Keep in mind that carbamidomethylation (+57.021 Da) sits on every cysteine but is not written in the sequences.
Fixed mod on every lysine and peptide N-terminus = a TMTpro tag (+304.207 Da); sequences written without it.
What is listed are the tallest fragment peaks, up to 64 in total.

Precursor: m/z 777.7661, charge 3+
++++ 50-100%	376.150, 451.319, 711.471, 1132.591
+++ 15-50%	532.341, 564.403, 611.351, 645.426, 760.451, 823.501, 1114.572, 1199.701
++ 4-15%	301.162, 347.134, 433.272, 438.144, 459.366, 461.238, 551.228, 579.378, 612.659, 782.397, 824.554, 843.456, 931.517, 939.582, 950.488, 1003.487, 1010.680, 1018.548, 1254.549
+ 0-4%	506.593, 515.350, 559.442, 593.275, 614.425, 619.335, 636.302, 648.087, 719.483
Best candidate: QVLDGNSNPYDIFLK - almost certain
Elemental formula: C94[13C]14H169N21[15N]4O31
Intensity explained: 74%
Cleavages seen: 12 of 14
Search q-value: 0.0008
From protein: Discoidin domain-containing receptor 2 (DDR2, Q16832)
Species: Homo sapiens
Order not shown by the fragments: G5-N6, P9-Y10
Fragment assignments:
  376.150 internal-PYD
  433.272 b1
  451.319 y1
  532.341 b2
  564.403 y2
  636.302 internal-PYDIF
  645.426 b3
  711.471 y3
  760.451 b4
  824.554 y4
  931.517 b6
  939.582 y5
  1018.548 b7
  1114.572 b8-H2O
  1132.591 b8
  1199.701 y7

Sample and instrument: The analysed material came from Homo sapiens. The sample: run type: fraction series; extract: whole proteome (no phospho-enrichment); tmt channels: vehicle (DMSO) or ALK inhibitor (AL1), monoculture or coculture with fibroblasts, 4 replicates each; fraction: 18. The sample was digested using trypsin. MS/MS acquired on Q Exactive.